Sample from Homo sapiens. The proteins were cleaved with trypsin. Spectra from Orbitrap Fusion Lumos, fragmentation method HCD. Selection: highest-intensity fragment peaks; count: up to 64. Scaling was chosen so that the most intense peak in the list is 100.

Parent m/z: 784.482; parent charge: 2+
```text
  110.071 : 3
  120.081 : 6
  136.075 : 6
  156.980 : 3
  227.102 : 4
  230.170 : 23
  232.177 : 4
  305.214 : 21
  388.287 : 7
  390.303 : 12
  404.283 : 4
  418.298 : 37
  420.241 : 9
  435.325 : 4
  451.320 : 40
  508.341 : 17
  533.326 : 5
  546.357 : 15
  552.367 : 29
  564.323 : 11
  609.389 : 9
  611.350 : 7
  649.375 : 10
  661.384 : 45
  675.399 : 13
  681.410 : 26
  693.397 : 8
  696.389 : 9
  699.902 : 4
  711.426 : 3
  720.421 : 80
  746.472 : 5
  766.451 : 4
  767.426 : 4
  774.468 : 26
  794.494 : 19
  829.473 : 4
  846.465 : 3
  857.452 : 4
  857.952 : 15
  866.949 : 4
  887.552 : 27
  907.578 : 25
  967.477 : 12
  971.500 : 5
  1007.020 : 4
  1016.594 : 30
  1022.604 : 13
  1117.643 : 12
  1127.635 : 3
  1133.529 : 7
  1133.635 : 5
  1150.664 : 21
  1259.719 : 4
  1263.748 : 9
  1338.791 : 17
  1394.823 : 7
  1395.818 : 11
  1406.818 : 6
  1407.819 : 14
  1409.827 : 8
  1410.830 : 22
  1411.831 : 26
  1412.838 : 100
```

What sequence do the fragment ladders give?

Precursor (2+) at m/z 784.482: neutral mass 1566.949 Da.

Take water plus a proton (19.018) as the start and read the y series from the C-terminus:
y1 451.320: +432.302 = K(+304.21)
y2 552.367: +101.047 = T
y3 681.410: +129.043 = E
y4 794.494: +113.084 = L/I
y5 907.578: +113.084 = L/I
y6 1022.604: +115.026 = D
y7 1150.664: +128.060 = Q
Beyond the last y ion, up to the whole peptide (MH+): 417.29 = L/I with the terminal +304.21

b series, read from the N-terminus, beginning at a proton (1.007):
b1 418.298: +417.291 = L/I with the terminal +304.21
b2 546.357: +128.059 = Q
b3 661.384: +115.027 = D
b4 774.468: +113.084 = L/I
b5 887.552: +113.084 = L/I
b6 1016.594: +129.042 = E
b7 1117.643: +101.049 = T
From the final b ion to the full peptide (MH+, water subtracted): 432.30 = K(+304.21)

Matched peptide: [TMTpro]-LQDLLETK[TMTpro]. Calculated mass: 1566.948 Da. Caveat: nothing in these steps tells L from I.

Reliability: 99%
Peak assignments: 305.214 -> intact tag | 390.303 -> a1 | 418.298 -> b1 | 451.320 -> y1 | 546.357 -> b2 | 552.367 -> y2 | 661.384 -> b3 | 681.410 -> y3 | 746.472 -> a4 | 774.468 -> b4 | 794.494 -> y4 | 887.552 -> b5 | 907.578 -> y5 | 1016.594 -> b6 | 1022.604 -> y6 | 1117.643 -> b7 | 1133.635 -> y7-NH3 | 1150.664 -> y7